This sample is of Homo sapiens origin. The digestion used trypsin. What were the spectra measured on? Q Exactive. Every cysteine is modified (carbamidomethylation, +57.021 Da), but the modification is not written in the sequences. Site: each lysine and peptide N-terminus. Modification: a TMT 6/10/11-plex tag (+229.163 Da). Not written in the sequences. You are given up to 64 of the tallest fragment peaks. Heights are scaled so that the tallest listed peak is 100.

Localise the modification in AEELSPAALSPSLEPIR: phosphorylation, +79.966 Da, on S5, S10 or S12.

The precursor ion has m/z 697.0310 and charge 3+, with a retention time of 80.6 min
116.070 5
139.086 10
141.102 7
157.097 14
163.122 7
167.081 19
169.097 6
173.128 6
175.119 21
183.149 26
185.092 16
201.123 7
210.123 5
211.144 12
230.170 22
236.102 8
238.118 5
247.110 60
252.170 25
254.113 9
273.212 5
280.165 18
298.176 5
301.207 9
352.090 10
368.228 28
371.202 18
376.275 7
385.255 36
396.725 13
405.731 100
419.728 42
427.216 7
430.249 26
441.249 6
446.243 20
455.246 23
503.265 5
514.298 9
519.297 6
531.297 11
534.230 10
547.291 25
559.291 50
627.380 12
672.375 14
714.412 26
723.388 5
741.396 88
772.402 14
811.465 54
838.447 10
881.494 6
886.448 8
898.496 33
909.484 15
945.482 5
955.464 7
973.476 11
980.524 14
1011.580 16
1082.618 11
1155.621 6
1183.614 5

Answer: S5 (AEELS[Phospho]PAALSPSLEPIR). The evidence from y(8) at 898.496, y(9) at 1011.580 and y(10) at 1082.618 fits S5 and not S10. S5 accounts for y(6) at 714.412, y(7) at 811.465 and y(8) at 898.496, which S12 cannot do.

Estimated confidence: very strong
Ion assignments: 141.102 = internal PA-CO | 157.097 = internal SP-CO | 167.081 = internal SP-H2O | 169.097 = internal PA | 173.128 = internal LS-CO | 175.119 = y(1) | 183.149 = internal PI-CO | 185.092 = internal SP | 201.123 = internal LS | 211.144 = internal PI | 230.170 = tag ion | 273.212 = a(1) | 280.165 = internal LSP-H2O | 298.176 = internal LSP | 301.207 = b(1) | 368.228 = y(3)-NH3 | 385.255 = y(3) | 427.216 = internal PSLE | 430.249 = b(2) | 514.298 = y(4) | 531.297 = a(3) | 559.291 = b(3) | 627.380 = y(5) | 672.375 = b(4) | 714.412 = y(6) | 741.396 = b(5)-H3PO4 | 811.465 = y(7) | 838.447 = b(6)-H3PO4 | 898.496 = y(8) | 909.484 = b(7)-H3PO4 | 980.524 = b(8)-H3PO4 | 1011.580 = y(9) | 1082.618 = y(10)